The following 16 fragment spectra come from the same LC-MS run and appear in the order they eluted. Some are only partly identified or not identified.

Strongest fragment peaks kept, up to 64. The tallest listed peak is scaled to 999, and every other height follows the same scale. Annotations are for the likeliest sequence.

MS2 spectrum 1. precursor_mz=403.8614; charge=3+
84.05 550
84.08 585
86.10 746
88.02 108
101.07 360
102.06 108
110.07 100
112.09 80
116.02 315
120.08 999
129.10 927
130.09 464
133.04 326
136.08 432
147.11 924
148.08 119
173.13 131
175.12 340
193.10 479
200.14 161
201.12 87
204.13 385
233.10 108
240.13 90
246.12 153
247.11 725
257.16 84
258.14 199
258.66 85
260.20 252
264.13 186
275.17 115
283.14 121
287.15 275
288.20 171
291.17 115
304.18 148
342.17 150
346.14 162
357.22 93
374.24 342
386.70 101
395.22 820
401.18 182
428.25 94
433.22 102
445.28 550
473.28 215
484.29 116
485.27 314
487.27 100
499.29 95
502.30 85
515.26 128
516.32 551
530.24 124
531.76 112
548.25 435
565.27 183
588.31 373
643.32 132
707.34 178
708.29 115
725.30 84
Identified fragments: 147.11 (y1), 260.20 (y2), 374.24 (y3), 502.30 (y4), 531.76 (y8²⁺), 304.18 (b2), 433.22 (b3), 548.25 (b4), 708.29 (b5), 129.10 (y1-H2O), 130.09 (y1-NH3), 357.22 (y3-NH3), 484.29 (y4-H2O), 485.27 (y4-NH3), 287.15 (b2-NH3), 530.24 (b4-H2O), 401.18 (RED internal), 84.05 (imm(E-H2O)), 84.08 (imm(K-NH3)), 86.10 (imm(L/I)), 101.07 (imm(Q)), 102.06 (imm(E)), 112.09 (imm(R-NH3)), 120.08 (imm(F)), 133.04 (imm(C(cam)))
Leading candidate: FREDC[Carbamidomethyl]QNLK
Reliability: 0.99
Close rivals: none close
Modified residues: carbamidomethylation on C5
Molecular formula: C50H80N16O17S
Precursor error: +1.3 ppm
Termini: one end was not made by the enzyme

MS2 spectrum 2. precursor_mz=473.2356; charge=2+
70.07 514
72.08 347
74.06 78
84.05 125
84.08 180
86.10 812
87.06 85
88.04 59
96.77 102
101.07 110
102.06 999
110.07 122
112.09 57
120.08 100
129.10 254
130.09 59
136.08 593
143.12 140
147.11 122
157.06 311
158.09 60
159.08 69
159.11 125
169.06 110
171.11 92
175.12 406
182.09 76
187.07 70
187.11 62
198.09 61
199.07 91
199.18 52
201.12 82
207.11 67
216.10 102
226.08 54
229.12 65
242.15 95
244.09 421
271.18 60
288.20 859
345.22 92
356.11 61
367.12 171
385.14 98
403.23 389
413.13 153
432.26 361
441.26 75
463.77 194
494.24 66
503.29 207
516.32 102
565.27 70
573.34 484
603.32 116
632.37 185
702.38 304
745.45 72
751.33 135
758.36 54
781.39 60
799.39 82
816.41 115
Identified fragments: 175.12 (y1), 288.20 (y2), 403.23 (y3), 516.32 (y4), 573.34 (y5), 702.38 (y6), 244.09 (b2), 158.09 (y1-NH3), 271.18 (y2-NH3), 799.39 (y7-NH3), 226.08 (b2-H2O), 356.11 (b3-NH3), 413.13 (b4-NH3), 102.06 (a1), 216.10 (a2), 143.12 (GI-CO internal), 159.08 (EG-CO internal), 169.06 (EG-H2O internal), 171.11 (GI internal), 187.07 (EG internal), 201.12 (ID-CO internal), 229.12 (ID internal), 84.05 (imm(E-H2O)), 86.10 (imm(L/I)), 87.06 (imm(N)), 88.04 (imm(D)), 112.09 (imm(R-NH3))
Leading candidate: [Acetyl]-SNEGIDLR
Reliability: 0.85
Close rivals: none close
Modified residues: acetylation on the N-terminus
Molecular formula: C38H64N12O16
Precursor error: +0.3 ppm

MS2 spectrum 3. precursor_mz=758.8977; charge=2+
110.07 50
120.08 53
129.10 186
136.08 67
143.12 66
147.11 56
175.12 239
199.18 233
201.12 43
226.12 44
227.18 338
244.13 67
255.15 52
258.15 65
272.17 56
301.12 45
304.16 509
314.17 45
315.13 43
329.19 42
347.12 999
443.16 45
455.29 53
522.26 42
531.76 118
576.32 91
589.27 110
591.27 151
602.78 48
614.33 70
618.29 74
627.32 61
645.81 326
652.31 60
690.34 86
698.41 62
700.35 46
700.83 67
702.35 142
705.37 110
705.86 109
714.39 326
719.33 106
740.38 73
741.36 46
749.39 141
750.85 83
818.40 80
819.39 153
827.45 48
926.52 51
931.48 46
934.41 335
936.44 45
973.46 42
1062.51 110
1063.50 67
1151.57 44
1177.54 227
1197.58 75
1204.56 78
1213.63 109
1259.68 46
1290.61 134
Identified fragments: no ion series assigned
Leading candidate: none found

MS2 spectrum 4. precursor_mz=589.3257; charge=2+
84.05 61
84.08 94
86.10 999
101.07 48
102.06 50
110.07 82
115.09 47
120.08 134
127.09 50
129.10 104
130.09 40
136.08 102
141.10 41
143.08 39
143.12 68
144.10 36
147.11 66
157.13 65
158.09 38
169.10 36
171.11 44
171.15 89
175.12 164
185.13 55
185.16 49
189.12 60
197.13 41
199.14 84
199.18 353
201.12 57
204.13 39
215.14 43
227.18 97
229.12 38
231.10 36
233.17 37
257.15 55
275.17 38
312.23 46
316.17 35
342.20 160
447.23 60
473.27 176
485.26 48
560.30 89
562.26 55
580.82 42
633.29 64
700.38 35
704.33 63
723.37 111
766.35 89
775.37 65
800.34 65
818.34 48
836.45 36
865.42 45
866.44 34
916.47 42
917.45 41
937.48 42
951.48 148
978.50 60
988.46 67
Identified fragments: 175.12 (y1), 766.35 (y7), 865.42 (y8), 978.50 (y9), 199.14 (b2), 312.23 (b3), 158.09 (y1-NH3), 171.15 (a2), 86.10 (imm(L/I))
Leading candidate: VVLVSSLC[Carbamidomethyl]SGR picked at isotope +1
Reliability: 0.50
Close rivals: none close

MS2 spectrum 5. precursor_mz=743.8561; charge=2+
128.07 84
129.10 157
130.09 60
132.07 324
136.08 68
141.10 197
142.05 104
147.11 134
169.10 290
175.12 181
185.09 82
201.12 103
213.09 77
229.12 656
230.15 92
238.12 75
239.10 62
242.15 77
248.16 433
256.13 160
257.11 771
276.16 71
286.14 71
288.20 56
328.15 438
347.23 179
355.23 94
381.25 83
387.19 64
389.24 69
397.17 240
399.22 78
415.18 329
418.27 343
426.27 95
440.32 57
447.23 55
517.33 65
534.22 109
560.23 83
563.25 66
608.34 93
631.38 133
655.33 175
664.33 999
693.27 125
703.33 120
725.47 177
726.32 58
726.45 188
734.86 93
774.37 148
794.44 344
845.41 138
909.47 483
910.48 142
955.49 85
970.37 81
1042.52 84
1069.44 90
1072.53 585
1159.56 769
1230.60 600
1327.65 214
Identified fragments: 147.11 (y1), 248.16 (y2), 347.23 (y3), 418.27 (y4), 517.33 (y5), 631.38 (y6), 794.44 (y7), 286.14 (b3), 693.27 (b6), 970.37 (b8), 1069.44 (b9), 129.10 (y1-H2O), 130.09 (y1-NH3), 230.15 (y2-H2O), 734.86 (p-H2O²⁺), 136.08 (imm(Y))
Leading candidate: TPSS[Formyl]YEYNVAVTK
Reliability: 0.75
Close rivals: TPS[Formyl]SYEYNVAVTK [0.05]; T[Formyl]PSSYEYNVAVTK [0.05]

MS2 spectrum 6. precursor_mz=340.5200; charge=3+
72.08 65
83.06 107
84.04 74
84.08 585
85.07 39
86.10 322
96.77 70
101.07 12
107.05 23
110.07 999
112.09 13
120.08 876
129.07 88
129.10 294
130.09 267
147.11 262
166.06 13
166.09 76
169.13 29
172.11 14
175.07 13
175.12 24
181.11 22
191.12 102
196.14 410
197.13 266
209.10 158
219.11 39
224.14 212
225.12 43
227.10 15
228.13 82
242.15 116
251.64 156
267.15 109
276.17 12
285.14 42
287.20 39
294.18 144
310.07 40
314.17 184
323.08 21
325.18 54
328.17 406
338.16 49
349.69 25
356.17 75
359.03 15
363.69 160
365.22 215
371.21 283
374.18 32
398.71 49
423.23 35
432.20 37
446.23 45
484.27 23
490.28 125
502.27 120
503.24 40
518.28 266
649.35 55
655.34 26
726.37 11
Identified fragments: no ion series assigned
Leading candidate: no confident match

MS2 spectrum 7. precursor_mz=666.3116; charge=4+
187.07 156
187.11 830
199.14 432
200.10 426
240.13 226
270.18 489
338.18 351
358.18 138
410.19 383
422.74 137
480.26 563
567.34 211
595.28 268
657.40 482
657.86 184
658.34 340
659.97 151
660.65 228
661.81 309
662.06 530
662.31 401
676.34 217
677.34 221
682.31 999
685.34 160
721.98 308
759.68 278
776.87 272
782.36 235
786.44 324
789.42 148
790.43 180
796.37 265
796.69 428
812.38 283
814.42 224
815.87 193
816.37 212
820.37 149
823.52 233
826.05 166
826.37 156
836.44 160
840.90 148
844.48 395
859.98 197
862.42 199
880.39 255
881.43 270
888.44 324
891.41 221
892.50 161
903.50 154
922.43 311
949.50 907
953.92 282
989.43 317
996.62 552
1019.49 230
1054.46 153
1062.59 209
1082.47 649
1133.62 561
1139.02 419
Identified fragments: 480.26 (y4), 595.28 (y5), 682.31 (y6), 410.19 (y7²⁺), 815.87 (y13²⁺), 880.39 (y14²⁺), 953.92 (y15²⁺), 989.43 (y16²⁺), 659.97 (y16³⁺), 1082.47 (y18²⁺), 721.98 (y18³⁺), 1139.02 (y19²⁺), 759.68 (y19³⁺), 826.05 (y21³⁺), 685.34 (b6), 840.90 (b14²⁺), 922.43 (b15²⁺), 240.13 (b2-H2O), 661.81 (p-H2O⁴⁺), 662.06 (p-NH3⁴⁺), 662.31 (p-NH3⁴⁺+i), 816.37 (y13²⁺+i)
Leading candidate: K[Carboxymethyl]AQLGEAFEFDRETYHSDGTFR
Reliability: 0.75
Close rivals: none close

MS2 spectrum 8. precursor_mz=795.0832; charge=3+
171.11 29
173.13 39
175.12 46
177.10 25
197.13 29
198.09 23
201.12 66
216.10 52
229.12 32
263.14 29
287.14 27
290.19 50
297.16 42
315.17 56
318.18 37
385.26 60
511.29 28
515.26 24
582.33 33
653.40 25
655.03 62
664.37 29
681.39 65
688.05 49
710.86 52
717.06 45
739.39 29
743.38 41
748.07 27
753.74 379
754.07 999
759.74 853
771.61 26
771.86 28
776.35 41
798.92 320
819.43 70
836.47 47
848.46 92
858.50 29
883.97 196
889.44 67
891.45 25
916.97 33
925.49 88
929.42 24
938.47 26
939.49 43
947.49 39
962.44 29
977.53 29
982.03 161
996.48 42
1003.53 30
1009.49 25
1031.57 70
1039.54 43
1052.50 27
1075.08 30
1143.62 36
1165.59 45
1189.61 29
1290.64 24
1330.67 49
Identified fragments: no ion series assigned
Leading candidate: unidentified

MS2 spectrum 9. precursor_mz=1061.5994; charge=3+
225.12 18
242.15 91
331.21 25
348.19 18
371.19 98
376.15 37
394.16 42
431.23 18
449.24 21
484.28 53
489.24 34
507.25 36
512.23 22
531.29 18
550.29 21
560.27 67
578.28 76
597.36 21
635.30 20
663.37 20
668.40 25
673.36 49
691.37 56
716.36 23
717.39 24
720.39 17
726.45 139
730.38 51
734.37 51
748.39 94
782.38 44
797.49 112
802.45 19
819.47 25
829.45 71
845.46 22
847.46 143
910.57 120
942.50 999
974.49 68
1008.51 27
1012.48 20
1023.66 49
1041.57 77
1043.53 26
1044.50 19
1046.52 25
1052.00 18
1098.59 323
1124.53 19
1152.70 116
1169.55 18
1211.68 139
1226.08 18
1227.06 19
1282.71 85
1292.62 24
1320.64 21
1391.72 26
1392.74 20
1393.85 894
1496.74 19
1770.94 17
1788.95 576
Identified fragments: 394.16 (b3), 507.25 (b4), 578.28 (b5), 691.37 (b6), 748.39 (b7), 847.46 (b8), 1770.94 (b18), 1393.85 (y13-NH3), 376.15 (b3-H2O), 489.24 (b4-H2O), 560.27 (b5-H2O), 673.36 (b6-H2O), 730.38 (b7-H2O), 829.45 (b8-H2O), 550.29 (a5), 663.37 (a6), 720.39 (a7), 242.15 (ALG internal), 348.19 (YLA internal), 449.24 (TYLA internal)
Leading candidate: ETYLALGVPGASVAEGVRLIKGAAIELVLDR picked at isotope +2
Reliability: 0.90
Close rivals: none close
Modified residues: none
Molecular formula: C143H242N38O43

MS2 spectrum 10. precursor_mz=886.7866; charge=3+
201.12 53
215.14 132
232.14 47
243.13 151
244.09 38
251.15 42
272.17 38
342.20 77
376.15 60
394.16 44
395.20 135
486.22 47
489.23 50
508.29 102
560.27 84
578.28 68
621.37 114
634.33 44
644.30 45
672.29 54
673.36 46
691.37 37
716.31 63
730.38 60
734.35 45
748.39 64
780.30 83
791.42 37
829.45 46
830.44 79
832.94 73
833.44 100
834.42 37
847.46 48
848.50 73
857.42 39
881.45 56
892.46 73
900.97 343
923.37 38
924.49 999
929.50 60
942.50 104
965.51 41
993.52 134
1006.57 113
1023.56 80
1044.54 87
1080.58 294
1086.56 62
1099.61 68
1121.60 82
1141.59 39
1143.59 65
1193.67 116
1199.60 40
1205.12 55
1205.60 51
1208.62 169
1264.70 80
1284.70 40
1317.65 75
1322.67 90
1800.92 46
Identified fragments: 232.14 (y2), 395.20 (y3), 508.29 (y4), 621.37 (y5), 848.50 (y7), 1006.57 (y9), 1121.60 (y10), 1208.62 (y11), 1322.67 (y12), 1800.92 (y17), 900.97 (y17²⁺), 993.52 (y19²⁺), 1086.56 (y20²⁺), 1143.59 (y21²⁺), 243.13 (b2), 486.22 (b4), 857.42 (b7), 892.46 (y17-NH3²⁺), 1199.60 (y22-NH3²⁺), 1317.65 (b12-H2O), 215.14 (a2)
Leading candidate: LEENWGKPPGNLNSDGTNLLIYGR picked at isotope +1
Reliability: 0.99
Close rivals: none close
Modified residues: none
Molecular formula: C117H181N33O38

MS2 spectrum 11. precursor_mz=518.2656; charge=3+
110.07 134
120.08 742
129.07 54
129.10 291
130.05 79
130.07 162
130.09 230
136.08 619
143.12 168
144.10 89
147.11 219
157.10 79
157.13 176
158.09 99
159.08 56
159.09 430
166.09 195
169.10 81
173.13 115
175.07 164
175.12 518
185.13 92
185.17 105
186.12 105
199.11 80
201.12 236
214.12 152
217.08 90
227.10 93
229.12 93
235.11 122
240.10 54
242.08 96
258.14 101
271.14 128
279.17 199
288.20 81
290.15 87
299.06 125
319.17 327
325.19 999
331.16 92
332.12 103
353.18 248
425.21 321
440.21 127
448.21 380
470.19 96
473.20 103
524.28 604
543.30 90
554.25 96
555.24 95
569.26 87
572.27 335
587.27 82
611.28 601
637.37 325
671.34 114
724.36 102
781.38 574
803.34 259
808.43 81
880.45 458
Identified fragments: 175.12 (y1), 319.17 (y3), 448.21 (y4), 611.28 (y5), 724.36 (y6), 781.38 (y7), 880.45 (y8), 158.09 (y1-NH3), 242.08 (b3-H2O), 555.24 (b6-H2O), 175.07 (a2), 136.08 (imm(Y))
Leading candidate: DSGVDVVVGLYEGSR picked at isotope +1
Reliability: 0.90
Close rivals: none close
Modified residues: none
Molecular formula: C66H106N18O25

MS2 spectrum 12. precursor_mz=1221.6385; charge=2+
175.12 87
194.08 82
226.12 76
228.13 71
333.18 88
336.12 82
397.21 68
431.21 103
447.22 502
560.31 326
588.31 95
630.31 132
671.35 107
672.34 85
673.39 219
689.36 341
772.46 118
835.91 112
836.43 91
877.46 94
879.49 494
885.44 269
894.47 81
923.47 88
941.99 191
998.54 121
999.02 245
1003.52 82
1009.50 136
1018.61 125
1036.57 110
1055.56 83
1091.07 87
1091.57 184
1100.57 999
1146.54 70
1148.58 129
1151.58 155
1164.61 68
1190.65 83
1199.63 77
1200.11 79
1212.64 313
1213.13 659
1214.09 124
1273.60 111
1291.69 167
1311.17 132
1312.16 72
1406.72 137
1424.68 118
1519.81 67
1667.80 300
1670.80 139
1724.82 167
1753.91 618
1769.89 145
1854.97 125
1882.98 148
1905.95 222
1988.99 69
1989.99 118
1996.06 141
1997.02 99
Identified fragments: no ion series assigned
Leading candidate: no reliable match

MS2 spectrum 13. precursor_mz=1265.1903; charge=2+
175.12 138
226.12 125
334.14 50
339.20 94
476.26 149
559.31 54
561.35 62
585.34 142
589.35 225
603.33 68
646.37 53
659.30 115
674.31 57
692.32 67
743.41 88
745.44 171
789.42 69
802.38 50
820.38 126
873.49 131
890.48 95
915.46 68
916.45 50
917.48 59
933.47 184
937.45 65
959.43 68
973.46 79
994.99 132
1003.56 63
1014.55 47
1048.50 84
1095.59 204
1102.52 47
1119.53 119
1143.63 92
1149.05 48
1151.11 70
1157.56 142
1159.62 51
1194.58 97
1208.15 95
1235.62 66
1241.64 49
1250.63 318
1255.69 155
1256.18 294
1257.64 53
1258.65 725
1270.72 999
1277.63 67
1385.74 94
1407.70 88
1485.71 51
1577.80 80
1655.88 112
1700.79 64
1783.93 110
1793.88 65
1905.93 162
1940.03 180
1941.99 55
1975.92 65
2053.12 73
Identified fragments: 175.12 (y1), 585.34 (y5), 743.41 (y7), 890.48 (y8), 1003.56 (y9), 1270.72 (y12), 1385.74 (y13), 1655.88 (y16), 1783.93 (y17), 1940.03 (y19), 2053.12 (y20), 1095.59 (y21²⁺), 1159.62 (y22²⁺), 1208.15 (y23²⁺), 339.20 (b3), 476.26 (b4), 589.35 (b5), 646.37 (b6), 745.44 (b7), 873.49 (b8), 1143.63 (b11), 1258.65 (b12), 1151.11 (y22-NH3²⁺), 1241.64 (b12-NH3), 561.35 (a5), 1256.18 (p-NH3²⁺), 226.12 (PQ internal)
Leading candidate: LPQHLGVQGNVDPGLLFGTPEAIR picked at isotope +1
Reliability: 0.99
Close rivals: none close
Modified residues: none
Molecular formula: C114H182N32O33

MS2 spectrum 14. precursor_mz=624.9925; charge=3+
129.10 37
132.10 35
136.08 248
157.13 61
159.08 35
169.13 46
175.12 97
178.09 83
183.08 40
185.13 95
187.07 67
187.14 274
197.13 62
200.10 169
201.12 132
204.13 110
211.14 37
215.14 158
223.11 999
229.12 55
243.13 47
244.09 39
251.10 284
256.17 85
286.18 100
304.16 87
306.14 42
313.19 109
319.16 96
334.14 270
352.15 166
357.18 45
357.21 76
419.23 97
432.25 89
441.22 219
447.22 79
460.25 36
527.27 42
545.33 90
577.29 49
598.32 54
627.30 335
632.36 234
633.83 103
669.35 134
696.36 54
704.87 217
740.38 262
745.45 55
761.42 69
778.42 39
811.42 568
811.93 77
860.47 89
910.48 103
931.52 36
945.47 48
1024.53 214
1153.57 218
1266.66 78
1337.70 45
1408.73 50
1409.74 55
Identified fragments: no ion series assigned
Leading candidate: no peptide assigned

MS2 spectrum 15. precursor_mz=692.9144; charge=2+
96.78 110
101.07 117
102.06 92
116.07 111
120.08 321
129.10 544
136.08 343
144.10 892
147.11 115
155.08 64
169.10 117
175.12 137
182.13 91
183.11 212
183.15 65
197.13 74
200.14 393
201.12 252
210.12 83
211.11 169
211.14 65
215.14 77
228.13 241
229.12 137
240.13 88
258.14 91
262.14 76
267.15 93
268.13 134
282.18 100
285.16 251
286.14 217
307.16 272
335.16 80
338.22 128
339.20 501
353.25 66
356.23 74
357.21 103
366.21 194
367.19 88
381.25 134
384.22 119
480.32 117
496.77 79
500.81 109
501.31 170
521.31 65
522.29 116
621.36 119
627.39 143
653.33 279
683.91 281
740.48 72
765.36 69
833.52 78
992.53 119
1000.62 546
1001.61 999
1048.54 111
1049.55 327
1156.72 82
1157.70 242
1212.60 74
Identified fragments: 147.11 (y1), 262.14 (y2), 522.29 (y4), 621.36 (y5), 833.52 (y7), 1001.61 (y9), 501.31 (y9²⁺), 1157.70 (y11), 228.13 (b2), 285.16 (b3), 384.22 (b4), 129.10 (y1-H2O), 357.21 (y3-H2O), 210.12 (b2-H2O), 211.11 (b2-NH3), 267.15 (b3-H2O), 268.13 (b3-NH3), 366.21 (b4-H2O), 367.19 (b4-NH3), 101.07 (a1), 200.14 (a2), 356.23 (a4), 683.91 (p-H2O²⁺), 282.18 (PAL internal), 381.25 (VPAL internal), 480.32 (PALVV internal), 627.39 (PALVVF internal), 120.08 (imm(F))
Leading candidate: QVGVPALVVFLN[Deamidated]K
Reliability: 0.98
Close rivals: none close
Modified residues: deamidation on N12
Molecular formula: C66H109N15O17
Precursor error: +1.2 ppm

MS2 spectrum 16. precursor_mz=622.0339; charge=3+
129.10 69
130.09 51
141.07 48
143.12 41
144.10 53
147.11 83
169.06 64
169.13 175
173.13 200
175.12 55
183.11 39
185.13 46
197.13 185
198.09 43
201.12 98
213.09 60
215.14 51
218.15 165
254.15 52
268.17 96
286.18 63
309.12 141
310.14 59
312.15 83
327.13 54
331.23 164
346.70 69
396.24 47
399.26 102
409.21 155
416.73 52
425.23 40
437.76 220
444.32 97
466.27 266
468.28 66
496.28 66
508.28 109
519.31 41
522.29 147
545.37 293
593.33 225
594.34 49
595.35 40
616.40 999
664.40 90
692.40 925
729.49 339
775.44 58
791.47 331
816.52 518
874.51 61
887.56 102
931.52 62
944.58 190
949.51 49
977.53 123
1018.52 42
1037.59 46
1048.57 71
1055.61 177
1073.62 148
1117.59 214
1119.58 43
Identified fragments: 147.11 (y1), 218.15 (y2), 331.23 (y3), 444.32 (y4), 545.37 (y5), 616.40 (y6), 729.49 (y7), 816.52 (y8), 887.56 (y9), 944.58 (y10), 1073.62 (y11), 197.13 (b2), 409.21 (b4), 508.28 (b5), 692.40 (b7), 791.47 (b8), 977.53 (b10), 1048.57 (b11), 129.10 (y1-H2O), 130.09 (y1-NH3), 201.12 (y2-NH3), 1055.61 (y11-H2O), 1117.59 (b12-H2O), 169.13 (a2), 664.40 (a7), 185.13 (LA internal), 213.09 (PD internal), 215.14 (TL internal), 268.17 (LAT-H2O internal), 286.18 (LAT internal), 310.14 (PPD internal), 312.15 (PDV internal), 399.26 (LATL internal), 496.28 (PDVLA internal), 522.29 (PPDVL internal), 593.33 (PPDVLA internal)
Leading candidate: VPPDVLAVT[Formyl]GASLATLLAK
Reliability: 0.90
Close rivals: none close
Modified residues: formylation on T9
Molecular formula: C85H146N20O26
Precursor error: +4.4 ppm

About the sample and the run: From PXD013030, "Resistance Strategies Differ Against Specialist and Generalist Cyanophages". Sample conditions: organism: Synechococcus; treatment: cyanophage infection. The proteins underwent trypsin digestion. MS/MS on Q Exactive, fragmentation by HCD.